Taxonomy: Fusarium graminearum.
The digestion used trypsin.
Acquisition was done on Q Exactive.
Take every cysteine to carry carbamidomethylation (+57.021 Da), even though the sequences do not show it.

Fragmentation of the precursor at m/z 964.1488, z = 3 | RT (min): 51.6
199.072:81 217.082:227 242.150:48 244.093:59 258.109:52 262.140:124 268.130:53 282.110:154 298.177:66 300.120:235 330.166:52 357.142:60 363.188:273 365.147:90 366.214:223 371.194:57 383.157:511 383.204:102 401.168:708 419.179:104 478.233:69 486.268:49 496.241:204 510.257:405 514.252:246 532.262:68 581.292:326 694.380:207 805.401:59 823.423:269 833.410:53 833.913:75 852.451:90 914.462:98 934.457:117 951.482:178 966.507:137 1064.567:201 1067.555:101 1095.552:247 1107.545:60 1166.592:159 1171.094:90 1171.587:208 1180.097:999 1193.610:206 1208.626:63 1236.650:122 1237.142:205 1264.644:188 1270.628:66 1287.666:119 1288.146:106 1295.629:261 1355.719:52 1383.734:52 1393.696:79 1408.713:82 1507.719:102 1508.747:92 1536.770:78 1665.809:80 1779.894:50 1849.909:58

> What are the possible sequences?
DTTTLPERPGTTLNEAELQELAFTDK [0.99]

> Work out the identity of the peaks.
199.072 b2-H2O, 217.082 b2, 242.150 internal LQ, 244.093 internal NE, 258.109 internal QE, 262.140 y2, 300.120 b3-H2O, 363.188 y3, 371.194 internal ELQ, 383.204 internal PER, 401.168 b4-H2O, 419.179 b4, 510.257 y4, 514.252 b5-H2O, 532.262 b5, 581.292 y5, 694.380 y6, 823.423 y7, 914.462 b8, 934.457 y8-NH3, 951.482 y8, 1064.567 y9, 1171.094 y21-H2O(2+), 1171.587 y21-NH3(2+), 1180.097 y21(2+), 1193.610 y10, 1236.650 y22(2+), 1237.142 y22(2+) M+1, 1264.644 y11, 1270.628 b12, 1393.696 y12, 1507.719 y13